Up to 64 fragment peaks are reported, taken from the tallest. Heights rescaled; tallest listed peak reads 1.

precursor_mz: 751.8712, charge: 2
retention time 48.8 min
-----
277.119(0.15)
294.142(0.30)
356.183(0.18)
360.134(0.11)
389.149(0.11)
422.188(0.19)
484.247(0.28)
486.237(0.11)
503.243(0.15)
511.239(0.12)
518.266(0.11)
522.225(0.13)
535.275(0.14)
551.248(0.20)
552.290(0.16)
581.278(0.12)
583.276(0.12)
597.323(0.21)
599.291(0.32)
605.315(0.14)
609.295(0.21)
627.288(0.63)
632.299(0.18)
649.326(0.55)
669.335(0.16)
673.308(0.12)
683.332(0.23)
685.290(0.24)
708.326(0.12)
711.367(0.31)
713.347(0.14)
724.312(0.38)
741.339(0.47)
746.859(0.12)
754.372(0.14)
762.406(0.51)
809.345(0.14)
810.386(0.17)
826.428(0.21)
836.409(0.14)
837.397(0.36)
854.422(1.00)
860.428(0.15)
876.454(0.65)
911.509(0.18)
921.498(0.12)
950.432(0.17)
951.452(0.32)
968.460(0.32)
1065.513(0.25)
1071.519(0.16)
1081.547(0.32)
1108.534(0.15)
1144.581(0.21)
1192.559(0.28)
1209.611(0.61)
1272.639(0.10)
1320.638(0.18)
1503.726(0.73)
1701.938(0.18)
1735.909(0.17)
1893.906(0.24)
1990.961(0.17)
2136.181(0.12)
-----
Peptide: TEEGPINIGGLQQF (99%)
Modifications: none
Elemental formula: C66H103N17O23
Intensity explained: 58%
Cleavages seen: 8 of 13
Protein: Dihydropyrimidine dehydrogenase [NADP(+)] (DPYD, Q12882)
Residues: 145-158
Species: Homo sapiens
Order not fixed by the main ion series: T1-E2, G4-I6, Q13-F14
Fragment ions:
277.12 → y2-NH3
294.14 → y2
360.13 → b3
422.19 → y3
518.27 → y4-NH3
535.28 → y4
599.29 → a6
609.30 → b6-H2O
627.29 → b6
632.30 → y6-NH3
649.33 → y6
713.35 → a7
724.31 → b7-NH3
741.34 → b7
762.41 → y7
826.43 → a8
836.41 → b8-H2O
837.40 → b8-NH3
854.42 → b8
876.45 → y8
950.43 → b10-H2O
951.45 → b10-NH3
968.46 → b10
1081.55 → b11
1192.56 → b12-NH3
1209.61 → b12
1272.64 → y12
1320.64 → b13-NH3

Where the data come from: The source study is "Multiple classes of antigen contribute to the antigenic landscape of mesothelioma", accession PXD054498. The sample derives from Homo sapiens. Conditions of this sample: material: pleural effusion cells; clinical group: epithelioid malignant pleural mesothelioma; extract: HLA class I peptides (W6/32 immunoprecipitation). Peptides analyzed as is, no protease digest. Instrument = Bruker Daltonics timsTOF series.